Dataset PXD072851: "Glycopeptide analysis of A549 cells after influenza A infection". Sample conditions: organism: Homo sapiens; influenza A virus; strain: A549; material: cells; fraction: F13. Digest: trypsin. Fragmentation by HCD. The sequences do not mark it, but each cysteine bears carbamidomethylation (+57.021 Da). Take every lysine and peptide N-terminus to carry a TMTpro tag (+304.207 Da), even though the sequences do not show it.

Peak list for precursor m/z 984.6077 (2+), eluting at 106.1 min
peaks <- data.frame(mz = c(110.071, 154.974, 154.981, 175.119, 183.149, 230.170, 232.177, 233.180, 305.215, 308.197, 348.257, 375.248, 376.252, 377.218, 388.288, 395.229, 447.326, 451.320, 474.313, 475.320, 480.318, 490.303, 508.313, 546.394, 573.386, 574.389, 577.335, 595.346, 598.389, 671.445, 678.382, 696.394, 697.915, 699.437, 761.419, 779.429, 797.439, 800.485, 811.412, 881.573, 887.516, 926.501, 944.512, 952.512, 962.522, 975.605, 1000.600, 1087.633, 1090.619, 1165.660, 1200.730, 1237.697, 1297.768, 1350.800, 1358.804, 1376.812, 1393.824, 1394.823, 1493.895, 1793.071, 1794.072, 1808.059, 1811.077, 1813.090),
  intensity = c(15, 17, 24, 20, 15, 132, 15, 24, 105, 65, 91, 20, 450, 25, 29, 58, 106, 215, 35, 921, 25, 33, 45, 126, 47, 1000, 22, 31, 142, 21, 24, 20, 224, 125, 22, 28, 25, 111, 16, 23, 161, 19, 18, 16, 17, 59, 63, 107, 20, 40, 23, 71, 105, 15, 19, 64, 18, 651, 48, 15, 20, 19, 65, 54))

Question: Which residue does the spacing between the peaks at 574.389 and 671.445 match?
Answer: The match is proline (P): gap 97.056, residue mass 97.053.

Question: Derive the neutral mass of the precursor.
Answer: M = (m/z − 1.00728) × 2 = 1967.201 Da.

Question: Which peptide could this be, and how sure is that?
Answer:
1. AVVPPISLSTTFK, 0.99

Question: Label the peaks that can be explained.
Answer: 305.22 [tag ion], 308.20 [PPI internal], 348.26 [a1], 376.25 [b1], 395.23 [PPIS internal], 447.33 [a2], 451.32 [y1], 475.32 [b2], 508.31 [PPISL internal], 546.39 [a3], 574.39 [b3], 595.35 [PPISLS internal], 598.39 [y2], 671.45 [b4], 697.92 [y10++], 699.44 [y3], 800.49 [y4], 881.57 [b6], 887.52 [y5], 975.61 [precursor-H2O++], 1000.60 [y6], 1087.63 [y7], 1297.77 [y9], 1376.81 [y10-H2O], 1394.82 [y10], 1493.90 [y11]

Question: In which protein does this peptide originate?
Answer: Cystathionine gamma-lyase (CTH, P32929, Homo sapiens), residues 36 to 48.

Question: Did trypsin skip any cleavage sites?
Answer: None present.

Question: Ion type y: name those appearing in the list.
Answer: y1, y2, y3, y4, y5, y6, y7, y9, y10 and y11.

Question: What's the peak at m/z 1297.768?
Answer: Identity of m/z 1297.768: y9 - the last 9 residues (PISLSTTFK), charge 1+.